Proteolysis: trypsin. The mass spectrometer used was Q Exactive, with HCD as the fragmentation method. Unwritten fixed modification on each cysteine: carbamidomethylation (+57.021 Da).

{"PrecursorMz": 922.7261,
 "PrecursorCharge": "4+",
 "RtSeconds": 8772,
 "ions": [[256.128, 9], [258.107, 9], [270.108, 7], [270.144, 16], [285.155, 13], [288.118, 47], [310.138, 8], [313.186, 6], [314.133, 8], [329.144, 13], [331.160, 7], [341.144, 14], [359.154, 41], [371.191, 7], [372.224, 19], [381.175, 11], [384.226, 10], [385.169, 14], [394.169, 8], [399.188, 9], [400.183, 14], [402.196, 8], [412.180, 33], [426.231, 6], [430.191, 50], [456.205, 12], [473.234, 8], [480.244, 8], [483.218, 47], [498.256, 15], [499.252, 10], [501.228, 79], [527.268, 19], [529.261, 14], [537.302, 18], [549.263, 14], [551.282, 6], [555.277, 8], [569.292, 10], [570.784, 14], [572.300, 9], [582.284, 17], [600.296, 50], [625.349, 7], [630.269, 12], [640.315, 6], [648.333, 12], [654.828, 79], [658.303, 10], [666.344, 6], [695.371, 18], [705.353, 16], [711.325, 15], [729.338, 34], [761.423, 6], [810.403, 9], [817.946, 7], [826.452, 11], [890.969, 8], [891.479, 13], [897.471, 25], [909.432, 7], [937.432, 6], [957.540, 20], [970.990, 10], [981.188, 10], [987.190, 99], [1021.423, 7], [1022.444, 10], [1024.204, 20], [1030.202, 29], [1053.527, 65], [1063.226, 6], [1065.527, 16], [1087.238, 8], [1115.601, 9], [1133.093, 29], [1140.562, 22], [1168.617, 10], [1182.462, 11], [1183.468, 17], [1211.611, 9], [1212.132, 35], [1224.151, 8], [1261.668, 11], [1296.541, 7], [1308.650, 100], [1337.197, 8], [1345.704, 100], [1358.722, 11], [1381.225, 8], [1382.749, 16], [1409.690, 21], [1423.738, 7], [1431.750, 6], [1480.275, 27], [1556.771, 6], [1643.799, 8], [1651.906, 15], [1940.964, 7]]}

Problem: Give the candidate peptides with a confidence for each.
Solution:
#1 TDAAAAVEPTAPAVSAPVKPTVSFTPASPSSSSHVKPQ: 99%

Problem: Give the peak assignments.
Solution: 256.128 is int. SAP, 258.107 is int. DAA, 270.108 is b3-H2O, 270.144 is int. PTA, 285.155 is int. AAAA, 288.118 is b3, 313.186 is int. AAAV, 329.144 is int. DAAA, 331.160 is a4, 341.144 is b4-H2O, 359.154 is b4, 371.191 is int. AAVE, 372.224 is y3, 399.188 is int. EPTA, 402.196 is a5, 412.180 is b5-H2O, 426.231 is int. PAVSA, 430.191 is b5, 473.234 is a6, 483.218 is b6-H2O, 501.228 is b6, 527.268 is y10^2+, 537.302 is int. PTAPAV, 570.784 is y11^2+, 572.300 is a7, 582.284 is b7-H2O, 600.296 is b7, 654.828 is y13^2+, 705.353 is y14^2+, 711.325 is b8-H2O, 729.338 is b8, 897.471 is y27^3+, 909.432 is b10-H2O, 970.990 is y19^2+, 987.190 is y30^3+, 1030.202 is y31^3+, 1053.527 is y10, 1063.226 is y32^3+, 1133.093 is y22^2+, 1140.562 is y11, 1168.617 is y23^2+, 1212.132 is y24^2+, 1261.668 is y25^2+, 1308.650 is y13, 1337.197 is y27-NH3^2+, 1345.704 is y27^2+, 1381.225 is y28^2+, 1409.690 is y14, 1431.750 is y29^2+, 1480.275 is y30^2+, 1556.771 is y15, 1643.799 is y16, 1940.964 is y19